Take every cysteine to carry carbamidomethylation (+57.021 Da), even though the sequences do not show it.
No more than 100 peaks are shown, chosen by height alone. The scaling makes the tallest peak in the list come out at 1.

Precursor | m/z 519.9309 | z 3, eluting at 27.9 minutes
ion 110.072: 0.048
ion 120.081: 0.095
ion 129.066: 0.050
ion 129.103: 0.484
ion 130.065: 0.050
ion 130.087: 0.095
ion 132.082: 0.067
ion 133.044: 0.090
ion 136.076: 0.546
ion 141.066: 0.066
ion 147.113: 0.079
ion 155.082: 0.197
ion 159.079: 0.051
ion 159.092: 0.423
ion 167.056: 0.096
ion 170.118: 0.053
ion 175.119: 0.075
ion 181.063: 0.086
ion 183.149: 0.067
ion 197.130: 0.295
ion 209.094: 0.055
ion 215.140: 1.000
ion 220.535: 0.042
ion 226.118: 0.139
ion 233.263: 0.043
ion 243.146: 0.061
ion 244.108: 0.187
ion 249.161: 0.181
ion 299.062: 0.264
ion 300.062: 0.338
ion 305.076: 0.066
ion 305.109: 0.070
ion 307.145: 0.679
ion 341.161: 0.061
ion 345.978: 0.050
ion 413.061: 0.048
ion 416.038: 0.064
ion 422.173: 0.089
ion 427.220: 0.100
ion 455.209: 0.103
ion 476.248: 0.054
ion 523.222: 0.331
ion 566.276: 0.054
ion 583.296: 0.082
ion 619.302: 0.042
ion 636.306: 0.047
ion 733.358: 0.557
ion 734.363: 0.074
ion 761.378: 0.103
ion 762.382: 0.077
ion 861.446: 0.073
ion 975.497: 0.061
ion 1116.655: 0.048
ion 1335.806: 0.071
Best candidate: ELPGWNKPITDCK (confident, 99%)
Calculated monoisotopic mass: 1556.7657 Da
Precursor mass error: +3.3 ppm
Matched intensity: 59%
Bonds covered: 8 of 12
From protein: Adenylosuccinate synthetase (SMACR_09309, A0A8S8ZKW7)
Protein positions: 372-384
Measured neutral mass: 1556.771 Da
Order taken from the database: E1-W5
Fragment annotation: y(1)-H2O (129.103); y(1)-NH3 (130.087); immonium C(cam) (133.044); y(1) (147.113); internal PG (155.082); immonium W (159.092); a(2) (215.140); internal NK (243.146); internal GW (244.108); y(2) (307.145); internal PGW (341.161); y(3) (422.173); internal PITD (427.220); internal PGWN (455.209); y(4) (523.222); b(5) (583.296); y(5) (636.306); y(6) (733.358); y(6) 13C (734.363); y(7) (861.446); y(8) (975.497)

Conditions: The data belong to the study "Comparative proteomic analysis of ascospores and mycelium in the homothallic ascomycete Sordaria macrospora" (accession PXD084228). Sample origin: Sordaria macrospora. Experimental condition: genotype: wild type; medium: SWG medium. The protease used was trypsin. The fragmentation method was HCD, and the measurements were made on Q Exactive HF.